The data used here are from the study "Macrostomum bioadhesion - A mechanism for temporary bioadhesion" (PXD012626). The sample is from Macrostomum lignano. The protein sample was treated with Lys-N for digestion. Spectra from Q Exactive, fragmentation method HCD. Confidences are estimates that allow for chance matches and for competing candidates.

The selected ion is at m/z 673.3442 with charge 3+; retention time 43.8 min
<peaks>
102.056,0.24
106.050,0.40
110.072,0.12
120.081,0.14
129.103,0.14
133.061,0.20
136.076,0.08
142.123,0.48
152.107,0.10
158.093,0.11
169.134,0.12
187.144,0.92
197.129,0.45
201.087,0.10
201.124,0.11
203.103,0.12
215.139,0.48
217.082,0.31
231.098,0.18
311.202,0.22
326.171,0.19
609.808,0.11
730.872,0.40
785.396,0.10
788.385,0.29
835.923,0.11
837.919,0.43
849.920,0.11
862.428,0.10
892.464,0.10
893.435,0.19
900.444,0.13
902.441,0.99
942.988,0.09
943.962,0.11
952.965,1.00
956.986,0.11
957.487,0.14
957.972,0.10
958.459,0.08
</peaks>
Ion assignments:
106.050 y1
862.428 y8
609.808 y11^2
730.872 y13^2
788.385 y14^2
837.919 y15^2
902.441 y16^2
952.965 y17^2
215.139 b2
892.464 b16^2
956.986 b17^2
217.082 y2-H2O
893.435 y16-H2O^2
943.962 y17-H2O^2
197.129 b2-H2O
326.171 b3-H2O
187.144 a2
201.087 int(AE)
203.103 int(TE-CO)
231.098 int(TE)
102.056 imm(E)
957.487 b17^2 iso1
Candidates, best first:
1) ITEVDLERAESRLEAAES (prob. 99%)
Mass error: +7.1 ppm | Matched intensity: 74% | Cleavages seen: 9 of 17 | Observed mass: 2017.011 Da | Peptide ends: one end was not made by the enzyme | Residues the ladder does not order: L6-E7, R8-E10, S11-A16